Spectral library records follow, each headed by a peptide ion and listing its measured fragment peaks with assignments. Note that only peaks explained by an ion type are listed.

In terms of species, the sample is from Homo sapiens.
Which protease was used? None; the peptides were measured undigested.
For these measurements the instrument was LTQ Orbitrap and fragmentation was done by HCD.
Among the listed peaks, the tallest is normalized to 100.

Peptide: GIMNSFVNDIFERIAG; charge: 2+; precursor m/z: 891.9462
moz:120.080; I:63; label:immonium F
moz:143.117; I:28; label:a2
moz:416.258; I:37; label:y4
moz:692.372; I:57; label:y6
moz:805.455; I:65; label:y7
moz:920.476; I:35; label:y8
moz:1034.524; I:100; label:y9
moz:1133.588; I:87; label:y10
moz:1280.661; I:65; label:y11
moz:1367.685; I:51; label:y12
Probability correct: 0.99

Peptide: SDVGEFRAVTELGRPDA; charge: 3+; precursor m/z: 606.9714
moz:120.080; I:23; label:immonium F
moz:175.071; I:17; label:a2
moz:203.066; I:26; label:b2
moz:213.086; I:4; label:internal PD
moz:231.097; I:4; label:internal TE
moz:302.134; I:16; label:b3
moz:515.256; I:23; label:y5
moz:628.340; I:20; label:y6
moz:666.355; I:29; label:y12++
moz:730.877; I:10; label:y13++
moz:750.382; I:4; label:b14-H2O++
moz:757.383; I:10; label:y7
moz:759.387; I:100; label:b14++
moz:808.922; I:41; label:y15++
moz:858.429; I:19; label:y8
moz:862.400; I:5; label:b8
moz:866.432; I:6; label:y16++
moz:1028.534; I:4; label:y10
Probability correct: 0.99